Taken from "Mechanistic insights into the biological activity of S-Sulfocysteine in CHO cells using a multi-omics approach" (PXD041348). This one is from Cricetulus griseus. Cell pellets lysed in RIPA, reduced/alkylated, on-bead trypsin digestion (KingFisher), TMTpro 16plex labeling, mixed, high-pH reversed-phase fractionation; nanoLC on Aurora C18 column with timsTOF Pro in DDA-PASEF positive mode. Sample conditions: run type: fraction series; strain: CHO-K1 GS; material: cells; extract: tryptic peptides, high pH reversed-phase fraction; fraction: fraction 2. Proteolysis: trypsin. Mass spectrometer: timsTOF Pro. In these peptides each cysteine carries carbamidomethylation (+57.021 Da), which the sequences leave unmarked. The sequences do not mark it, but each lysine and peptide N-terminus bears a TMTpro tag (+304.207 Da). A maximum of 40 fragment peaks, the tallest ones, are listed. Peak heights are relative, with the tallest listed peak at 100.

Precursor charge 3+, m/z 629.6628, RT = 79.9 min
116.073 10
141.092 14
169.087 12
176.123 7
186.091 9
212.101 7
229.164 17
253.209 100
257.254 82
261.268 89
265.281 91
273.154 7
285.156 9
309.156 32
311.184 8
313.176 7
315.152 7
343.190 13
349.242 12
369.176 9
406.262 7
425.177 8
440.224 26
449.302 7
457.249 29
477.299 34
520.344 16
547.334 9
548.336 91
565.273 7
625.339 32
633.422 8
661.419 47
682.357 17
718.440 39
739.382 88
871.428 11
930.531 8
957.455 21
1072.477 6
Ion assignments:
GGP internal: 212.101
y6++: 313.176
b1: 406.262
y4-NH3: 440.224
a2: 449.302
y4: 457.249
b2: 477.299
a3: 520.344
b3: 548.336
y6: 625.339
a4: 633.422
b4: 661.419
y7: 682.357
b5: 718.440
y8: 739.382
b7: 930.531
y10: 957.455
y11: 1072.477
Putative IDs:
  TAALGPDSMGGPAPGQR (99%)
Precursor mass error: +1.3 ppm; Explained intensity: 47%; Protein: Protein YIF1 (Yif1a, G3I2E7); Protein positions: 251-267; Neutral mass: 1885.967 Da; Stretches of unproven order: S8-M9, P12-A13, P14-R17